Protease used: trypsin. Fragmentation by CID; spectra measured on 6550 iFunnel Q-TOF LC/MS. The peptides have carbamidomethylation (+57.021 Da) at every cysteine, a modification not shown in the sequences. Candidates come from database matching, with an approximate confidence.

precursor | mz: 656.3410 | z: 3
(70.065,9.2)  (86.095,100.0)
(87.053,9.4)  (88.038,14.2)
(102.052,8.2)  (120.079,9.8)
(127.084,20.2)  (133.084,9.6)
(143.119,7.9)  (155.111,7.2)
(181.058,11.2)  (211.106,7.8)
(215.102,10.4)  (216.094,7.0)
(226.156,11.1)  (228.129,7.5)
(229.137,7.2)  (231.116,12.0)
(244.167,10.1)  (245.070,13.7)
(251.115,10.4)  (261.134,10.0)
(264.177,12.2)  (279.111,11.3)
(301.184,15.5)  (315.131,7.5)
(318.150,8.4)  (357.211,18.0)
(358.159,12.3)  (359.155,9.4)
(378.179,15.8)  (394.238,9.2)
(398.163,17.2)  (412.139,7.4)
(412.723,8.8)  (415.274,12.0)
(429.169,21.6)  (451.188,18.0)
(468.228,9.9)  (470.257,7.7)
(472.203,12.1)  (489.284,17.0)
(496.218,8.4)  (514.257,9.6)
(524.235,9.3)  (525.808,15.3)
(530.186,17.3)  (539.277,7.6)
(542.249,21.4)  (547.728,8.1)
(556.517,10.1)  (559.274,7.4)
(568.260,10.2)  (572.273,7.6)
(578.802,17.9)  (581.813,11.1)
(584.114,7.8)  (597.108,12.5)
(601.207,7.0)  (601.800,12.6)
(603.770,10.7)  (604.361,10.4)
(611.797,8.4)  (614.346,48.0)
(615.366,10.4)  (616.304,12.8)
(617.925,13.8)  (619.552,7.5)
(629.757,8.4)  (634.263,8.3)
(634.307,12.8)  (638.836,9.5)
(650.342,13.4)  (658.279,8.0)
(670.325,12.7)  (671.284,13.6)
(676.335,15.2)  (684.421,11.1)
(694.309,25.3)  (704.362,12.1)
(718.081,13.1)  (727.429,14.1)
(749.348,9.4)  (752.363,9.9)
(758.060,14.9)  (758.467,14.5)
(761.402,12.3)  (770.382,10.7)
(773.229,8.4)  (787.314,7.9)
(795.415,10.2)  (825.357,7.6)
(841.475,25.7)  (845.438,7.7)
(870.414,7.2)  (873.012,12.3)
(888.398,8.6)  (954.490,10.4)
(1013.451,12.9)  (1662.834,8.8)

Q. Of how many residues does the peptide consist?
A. 18 residues.

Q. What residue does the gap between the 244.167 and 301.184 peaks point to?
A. The separation is 57.017, consistent with glycine (G) at residue mass 57.021.

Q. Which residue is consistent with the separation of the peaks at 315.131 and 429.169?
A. The difference is 114.038, which corresponds to asparagine (N), residue mass 114.043.

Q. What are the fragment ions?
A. 86.095 = Imm-L/I | 614.346 = y(6) | 841.475 = y(8) | 429.169 = b(4) | 542.249 = b(5) | 301.184 = y(3) | 88.038 = a(1) | 727.429 = y(7) | 650.342 = p-H2O^3+ | 1013.451 = b(9) | 670.325 = b(6) | 358.159 = internal-DEL | 761.402 = y(14)-NH3^2+ | 472.203 = internal-QVDE | 704.362 = y(13)-H2O^2+ | 244.167 = y(2) | 752.363 = b(7)-NH3 | 514.257 = a(5) | 524.235 = b(5)-H2O | 70.065 = Imm-P | 412.723 = y(8)-NH3^2+ | 470.257 = internal-ELNL | 315.131 = b(3) | 412.139 = b(4)-NH3

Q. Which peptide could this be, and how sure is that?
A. DAQNLQVDELNLAEIGPK
Posterior probability: 0.99